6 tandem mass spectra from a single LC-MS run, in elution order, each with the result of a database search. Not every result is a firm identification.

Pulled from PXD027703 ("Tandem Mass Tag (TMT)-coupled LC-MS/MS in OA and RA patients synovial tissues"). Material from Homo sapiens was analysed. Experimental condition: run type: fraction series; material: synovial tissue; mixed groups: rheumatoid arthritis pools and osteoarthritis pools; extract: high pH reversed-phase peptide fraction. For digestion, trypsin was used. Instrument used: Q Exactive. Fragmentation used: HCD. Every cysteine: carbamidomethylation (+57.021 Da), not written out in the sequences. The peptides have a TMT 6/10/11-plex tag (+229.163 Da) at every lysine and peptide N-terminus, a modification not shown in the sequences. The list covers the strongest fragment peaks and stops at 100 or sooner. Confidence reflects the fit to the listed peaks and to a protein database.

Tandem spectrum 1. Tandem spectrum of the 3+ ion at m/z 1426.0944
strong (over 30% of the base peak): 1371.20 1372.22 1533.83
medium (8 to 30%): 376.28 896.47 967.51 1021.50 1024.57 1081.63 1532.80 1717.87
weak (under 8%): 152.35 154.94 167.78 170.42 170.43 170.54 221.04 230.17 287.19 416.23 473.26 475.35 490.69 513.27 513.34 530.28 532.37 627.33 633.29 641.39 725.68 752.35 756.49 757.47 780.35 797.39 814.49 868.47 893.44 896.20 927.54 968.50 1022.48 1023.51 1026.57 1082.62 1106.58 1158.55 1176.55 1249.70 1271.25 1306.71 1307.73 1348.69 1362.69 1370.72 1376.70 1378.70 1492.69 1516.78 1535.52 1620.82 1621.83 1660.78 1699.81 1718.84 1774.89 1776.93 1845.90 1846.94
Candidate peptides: no confident match

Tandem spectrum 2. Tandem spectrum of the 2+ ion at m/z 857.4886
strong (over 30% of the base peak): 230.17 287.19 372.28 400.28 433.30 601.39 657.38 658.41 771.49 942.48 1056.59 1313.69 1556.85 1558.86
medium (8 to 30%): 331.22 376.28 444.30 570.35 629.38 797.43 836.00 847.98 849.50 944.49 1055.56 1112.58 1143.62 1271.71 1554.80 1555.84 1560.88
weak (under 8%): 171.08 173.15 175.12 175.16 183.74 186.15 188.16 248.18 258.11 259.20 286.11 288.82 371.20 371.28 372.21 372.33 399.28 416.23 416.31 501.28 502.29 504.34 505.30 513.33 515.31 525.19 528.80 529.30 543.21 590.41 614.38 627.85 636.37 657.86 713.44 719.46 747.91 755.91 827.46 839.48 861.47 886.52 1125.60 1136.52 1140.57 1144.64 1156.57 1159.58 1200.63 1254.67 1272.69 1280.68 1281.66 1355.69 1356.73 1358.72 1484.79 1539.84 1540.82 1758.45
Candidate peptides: none found

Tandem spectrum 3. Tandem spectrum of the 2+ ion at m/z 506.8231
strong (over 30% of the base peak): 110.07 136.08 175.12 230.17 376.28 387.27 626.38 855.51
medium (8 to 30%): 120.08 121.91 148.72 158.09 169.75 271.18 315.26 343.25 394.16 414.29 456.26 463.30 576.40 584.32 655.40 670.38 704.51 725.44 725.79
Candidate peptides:
  IAPDVLR | 0.70
  something unlisted | 0.30
Fragment assignments: y1-NH3 (158.09), y1 (175.12), intact tag (230.17), y2-NH3 (271.18), a1 (315.26), b1 (343.25), y3 (387.27), b2 (414.29), b4 (626.38), y6 (670.38), b5 (725.44)

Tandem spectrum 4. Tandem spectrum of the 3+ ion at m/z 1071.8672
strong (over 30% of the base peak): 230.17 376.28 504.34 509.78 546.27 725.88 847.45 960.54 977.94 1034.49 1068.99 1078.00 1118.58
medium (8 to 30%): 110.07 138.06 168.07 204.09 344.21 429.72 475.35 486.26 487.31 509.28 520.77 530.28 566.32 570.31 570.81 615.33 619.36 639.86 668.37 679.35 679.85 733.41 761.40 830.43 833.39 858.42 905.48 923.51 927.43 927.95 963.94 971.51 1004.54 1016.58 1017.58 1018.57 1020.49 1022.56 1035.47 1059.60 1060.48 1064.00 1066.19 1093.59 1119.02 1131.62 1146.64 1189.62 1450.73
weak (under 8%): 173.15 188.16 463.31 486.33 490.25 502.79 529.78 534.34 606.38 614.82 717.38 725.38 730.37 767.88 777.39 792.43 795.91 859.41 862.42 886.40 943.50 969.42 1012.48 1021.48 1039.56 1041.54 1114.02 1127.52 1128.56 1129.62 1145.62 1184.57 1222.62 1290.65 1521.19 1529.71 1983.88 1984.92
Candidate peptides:
  AYHEQLSVAEITSSCFEPNSQMVK | 0.65
  something unlisted | 0.35
Fragment assignments: immonium H (110.07), intact tag (230.17), y1 (376.28), b5²⁺ (429.72), y2 (475.35), b6²⁺ (486.26), b7-H2O²⁺ (520.77), b7²⁺ (529.78), b7²⁺ isotope (530.28), b8-H2O²⁺ (570.31), b8-NH3²⁺ (570.81), y3 (606.38), b9²⁺ (614.82), b9²⁺ isotope (615.33), b10²⁺ (679.35), b10²⁺ isotope (679.85), b4 (730.37), a5 (830.43), b5 (858.42), b6 (971.51), y16-NH3²⁺ (1020.49), b7-NH3 (1041.54), p-NH3³⁺ (1066.19), y9-H2O (1290.65)

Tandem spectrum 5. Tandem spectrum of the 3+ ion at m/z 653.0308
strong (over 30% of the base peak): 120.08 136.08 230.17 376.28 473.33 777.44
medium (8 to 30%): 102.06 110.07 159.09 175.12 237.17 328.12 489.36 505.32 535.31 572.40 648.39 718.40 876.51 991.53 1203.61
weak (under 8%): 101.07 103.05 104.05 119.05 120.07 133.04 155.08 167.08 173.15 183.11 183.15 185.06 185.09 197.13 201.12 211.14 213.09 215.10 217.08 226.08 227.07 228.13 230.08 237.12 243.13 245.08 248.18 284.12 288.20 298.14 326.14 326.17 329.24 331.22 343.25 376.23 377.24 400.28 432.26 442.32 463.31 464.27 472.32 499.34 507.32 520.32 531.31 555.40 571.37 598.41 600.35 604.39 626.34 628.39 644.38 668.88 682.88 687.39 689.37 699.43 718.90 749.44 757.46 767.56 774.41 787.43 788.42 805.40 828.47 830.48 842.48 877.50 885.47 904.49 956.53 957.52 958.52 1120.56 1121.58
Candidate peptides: no reliable match

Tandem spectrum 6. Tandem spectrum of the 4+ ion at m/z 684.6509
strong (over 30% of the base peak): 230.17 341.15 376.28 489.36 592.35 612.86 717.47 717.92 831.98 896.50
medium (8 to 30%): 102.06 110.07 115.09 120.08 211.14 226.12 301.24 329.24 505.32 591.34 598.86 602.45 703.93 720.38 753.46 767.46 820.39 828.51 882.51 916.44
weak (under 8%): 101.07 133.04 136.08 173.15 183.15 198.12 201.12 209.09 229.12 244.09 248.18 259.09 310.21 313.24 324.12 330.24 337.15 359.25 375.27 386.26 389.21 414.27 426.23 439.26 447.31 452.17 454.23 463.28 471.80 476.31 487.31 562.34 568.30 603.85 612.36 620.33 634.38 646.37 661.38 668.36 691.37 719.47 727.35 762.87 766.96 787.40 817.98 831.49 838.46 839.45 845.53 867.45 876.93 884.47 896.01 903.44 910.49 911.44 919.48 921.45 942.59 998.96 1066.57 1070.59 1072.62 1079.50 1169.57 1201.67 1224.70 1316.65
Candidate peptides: not identified